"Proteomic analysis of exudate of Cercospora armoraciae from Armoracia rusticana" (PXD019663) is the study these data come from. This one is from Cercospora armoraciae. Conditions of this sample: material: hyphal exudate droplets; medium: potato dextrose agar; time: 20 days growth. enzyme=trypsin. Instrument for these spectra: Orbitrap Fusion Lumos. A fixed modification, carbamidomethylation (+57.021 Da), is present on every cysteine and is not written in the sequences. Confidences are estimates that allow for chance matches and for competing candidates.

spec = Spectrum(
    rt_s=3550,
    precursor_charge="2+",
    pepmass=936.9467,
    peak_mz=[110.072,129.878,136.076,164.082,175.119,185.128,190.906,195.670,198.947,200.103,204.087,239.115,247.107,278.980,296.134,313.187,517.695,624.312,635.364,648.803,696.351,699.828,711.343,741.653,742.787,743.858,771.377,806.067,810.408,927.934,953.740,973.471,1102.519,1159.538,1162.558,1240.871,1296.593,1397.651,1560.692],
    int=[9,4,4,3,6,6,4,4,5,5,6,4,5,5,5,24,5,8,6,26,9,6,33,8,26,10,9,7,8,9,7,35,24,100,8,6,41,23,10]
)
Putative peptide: IAQYTHGEYVSTQGYR (confident)
Modifications: none
Explained intensity: 78%
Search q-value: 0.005
Precursor neutral mass: 1871.879 Da
Peptide ends: one end was not made by the enzyme
Order taken from the database: I1-A2, T12-Y15
Peak labels: 175.12 [y1 +R] | 624.31 [y5] | 711.34 [y6 +S] | 810.41 [y7 +V] | 973.47 [y8 +Y] | 1102.52 [y9 +E] | 1159.54 [y10 +G] | 1296.59 [y11 +H] | 648.80 [y11++] | 1397.65 [y12 +T] | 1560.69 [y13 +Y] | 185.13 [b2 +IA] | 313.19 [b3 +Q] | 771.38 [b7] | 1162.56 [b10 +EYV] | 696.35 [b6-H2O] | 927.93 [prec-H2O++] | 200.10 [AQ internal] | 239.12 [TH internal] | 296.13 [THG internal] | 110.07 [H immonium] | 136.08 [Y immonium]